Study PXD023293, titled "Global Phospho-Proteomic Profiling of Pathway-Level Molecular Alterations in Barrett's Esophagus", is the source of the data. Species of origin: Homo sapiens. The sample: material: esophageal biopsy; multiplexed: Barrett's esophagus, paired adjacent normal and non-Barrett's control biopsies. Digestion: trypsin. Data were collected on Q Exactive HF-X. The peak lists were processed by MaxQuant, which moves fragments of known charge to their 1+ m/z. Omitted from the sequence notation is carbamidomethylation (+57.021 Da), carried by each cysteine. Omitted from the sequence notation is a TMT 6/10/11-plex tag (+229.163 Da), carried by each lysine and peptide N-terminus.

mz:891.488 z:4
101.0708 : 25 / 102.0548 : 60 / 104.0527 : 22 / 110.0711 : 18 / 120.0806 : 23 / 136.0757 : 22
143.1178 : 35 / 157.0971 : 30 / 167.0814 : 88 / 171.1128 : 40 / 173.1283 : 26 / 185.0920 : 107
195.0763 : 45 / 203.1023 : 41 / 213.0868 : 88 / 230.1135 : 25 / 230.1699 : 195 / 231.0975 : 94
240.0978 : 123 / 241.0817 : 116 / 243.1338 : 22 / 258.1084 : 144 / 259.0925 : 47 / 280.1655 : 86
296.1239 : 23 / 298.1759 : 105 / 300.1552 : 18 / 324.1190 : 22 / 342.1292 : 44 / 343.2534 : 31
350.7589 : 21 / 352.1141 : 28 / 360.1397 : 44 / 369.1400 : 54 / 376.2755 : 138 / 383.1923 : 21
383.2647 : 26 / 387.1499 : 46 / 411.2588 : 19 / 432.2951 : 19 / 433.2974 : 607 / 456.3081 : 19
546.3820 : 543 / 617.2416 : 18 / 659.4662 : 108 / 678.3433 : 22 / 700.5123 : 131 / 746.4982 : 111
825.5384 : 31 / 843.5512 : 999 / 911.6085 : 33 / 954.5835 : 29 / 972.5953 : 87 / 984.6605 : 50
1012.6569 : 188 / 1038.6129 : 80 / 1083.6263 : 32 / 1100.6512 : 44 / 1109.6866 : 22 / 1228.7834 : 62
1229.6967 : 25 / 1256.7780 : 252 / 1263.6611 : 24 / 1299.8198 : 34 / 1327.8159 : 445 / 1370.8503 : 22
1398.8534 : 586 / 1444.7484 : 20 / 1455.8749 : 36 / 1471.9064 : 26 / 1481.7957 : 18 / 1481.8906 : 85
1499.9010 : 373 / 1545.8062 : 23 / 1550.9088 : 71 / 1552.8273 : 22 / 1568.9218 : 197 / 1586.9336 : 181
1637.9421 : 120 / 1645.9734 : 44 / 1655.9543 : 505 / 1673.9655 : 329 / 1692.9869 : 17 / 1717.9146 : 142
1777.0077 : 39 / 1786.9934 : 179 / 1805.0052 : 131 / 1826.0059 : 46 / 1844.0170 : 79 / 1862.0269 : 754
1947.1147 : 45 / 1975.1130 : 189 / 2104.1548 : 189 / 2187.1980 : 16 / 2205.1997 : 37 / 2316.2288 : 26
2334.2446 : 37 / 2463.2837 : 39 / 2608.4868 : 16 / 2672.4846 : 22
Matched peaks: [(376.2755, "y_1 +K"), (433.2974, "y_2 +G"), (546.3820, "y_3 +I"), (659.4662, "y_4 +I"), (746.4982, "y_5 +S"), (843.5512, "y_6 +P"), (972.5953, "y_7 +E"), (1100.6512, "y_8 +Q"), (1229.6967, "y_9 +E"), (343.2534, "b_1 +L"), (700.5123, "b_2 +K"), (350.7589, "b_2++"), (911.6085, "b_4 +PN"), (456.3081, "b_4++"), (1012.6569, "b_5 +T"), (1256.7780, "b_7 +PF"), (1327.8159, "b_8 +A"), (1398.8534, "b_9 +A"), (1499.9010, "b_10 +T"), (1586.9336, "b_11 +S"), (1673.9655, "b_12 +S"), (1805.0052, "b_13 +M"), (1862.0269, "b_14 +G"), (1975.1130, "b_15 +L"), (2104.1548, "b_16 +E"), (2205.1997, "b_17 +T"), (2334.2446, "b_18 +E"), (2463.2837, "b_19 +E"), (825.5384, "y_6-H2O"), (954.5835, "y_7-H2O"), (1083.6263, "y_8-NH3"), (1481.8906, "b_10-H2O"), (1568.9218, "b_11-H2O"), (1655.9543, "b_12-H2O"), (1786.9934, "b_13-H2O"), (1844.0170, "b_14-H2O"), (2187.1980, "b_17-H2O"), (2316.2288, "b_18-H2O"), (984.6605, "a_5"), (1228.7834, "a_7"), (1299.8198, "a_8"), (1370.8503, "a_9"), (1471.9064, "a_10"), (1645.9734, "a_12"), (1777.0077, "a_13"), (1947.1147, "a_15"), (143.1178, "GL-CO internal"), (157.0971, "PS-CO internal"), (167.0814, "PS-H2O internal"), (171.1128, "GL internal"), (185.0920, "PS internal"), (203.1023, "ET-CO internal"), (213.0868, "ET-H2O internal"), (230.1135, "EQ-CO internal"), (231.0975, "ET internal"), (240.0978, "EQ-H2O internal"), (241.0817, "EE-H2O internal"), (243.1338, "LE internal"), (258.1084, "EQ internal"), (259.0925, "EE internal"), (280.1655, "PSI-H2O internal"), (298.1759, "PSI internal"), (300.1552, "GLE internal"), (342.1292, "ETE-H2O internal"), (360.1397, "ETE internal"), (369.1400, "EEQ-H2O internal"), (387.1499, "EEQ internal"), (411.2588, "PSII internal"), (101.0708, "imm(Q)"), (102.0548, "imm(E)"), (104.0527, "imm(M)"), (120.0806, "imm(F)"), (230.1699, "cleaved tag")]
Interpretation: LKPNTPFAATSSMGLETEEQEPSIIGK (prob. 99%)
PTMs: only the fixed ones | Matched intensity: 91% | Cleavages seen: 24 of 26 | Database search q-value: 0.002 | Protein match: Protein-glutamine gamma-glutamyltransferase E (TGM3, Q08188) | Residues: 460-486 | Protein's organism: Homo sapiens | Order taken from the database: P3-N4, P6-F7